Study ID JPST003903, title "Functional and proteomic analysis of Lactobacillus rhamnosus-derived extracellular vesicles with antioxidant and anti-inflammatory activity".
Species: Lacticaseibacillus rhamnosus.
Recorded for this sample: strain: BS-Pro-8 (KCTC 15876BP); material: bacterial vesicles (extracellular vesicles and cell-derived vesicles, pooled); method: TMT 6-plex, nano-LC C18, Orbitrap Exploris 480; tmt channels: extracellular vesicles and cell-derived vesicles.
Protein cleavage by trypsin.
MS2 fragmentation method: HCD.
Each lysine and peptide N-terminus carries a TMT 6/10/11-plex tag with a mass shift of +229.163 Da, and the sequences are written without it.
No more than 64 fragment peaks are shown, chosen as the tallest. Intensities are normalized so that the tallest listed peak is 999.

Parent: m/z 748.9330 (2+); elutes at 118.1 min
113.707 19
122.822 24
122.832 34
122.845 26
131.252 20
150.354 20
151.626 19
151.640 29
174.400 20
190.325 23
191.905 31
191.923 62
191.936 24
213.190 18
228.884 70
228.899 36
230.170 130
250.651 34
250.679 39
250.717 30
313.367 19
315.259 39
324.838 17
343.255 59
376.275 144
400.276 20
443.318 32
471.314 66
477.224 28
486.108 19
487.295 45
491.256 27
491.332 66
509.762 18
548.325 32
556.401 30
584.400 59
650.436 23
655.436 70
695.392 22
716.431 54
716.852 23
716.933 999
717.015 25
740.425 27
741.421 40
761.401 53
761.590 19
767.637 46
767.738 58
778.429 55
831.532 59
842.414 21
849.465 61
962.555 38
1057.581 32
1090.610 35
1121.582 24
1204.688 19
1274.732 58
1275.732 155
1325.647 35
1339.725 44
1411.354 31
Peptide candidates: {"LGAIAM(+15.99)FGDK": "99%"}
Precursor mass error: +2.7 ppm
Intensity explained: 55%
Bond coverage: 8 of 9
Protein: Alanine--tRNA ligase (alaS, A0AAP7FXY3)
Taxon: Lacticaseibacillus rhamnosus
Order taken from the database: G8-D9
Peak assignments:
| m/z | ion |
|---|---|
| 376.275 | y(1) |
| 548.325 | y(3) |
| 695.392 | y(4) |
| 343.255 | b(1) |
| 400.276 | b(2) |
| 471.314 | b(3) |
| 584.400 | b(4) |
| 655.436 | b(5) |
| 1121.582 | b(9) |
| 778.429 | y(5)-CH4SO |
| 849.465 | y(6)-CH4SO |
| 962.555 | y(7)-CH4SO |
| 1090.610 | y(9)-CH4SO |
| 1057.581 | b(9)-CH4SO |
| 315.259 | a(1) |
| 443.318 | a(3) |
| 556.401 | a(4) |
| 716.933 | precursor-CH4SO 2+ |
| 740.425 | precursor-NH3 2+ |
| 230.170 | cleaved tag |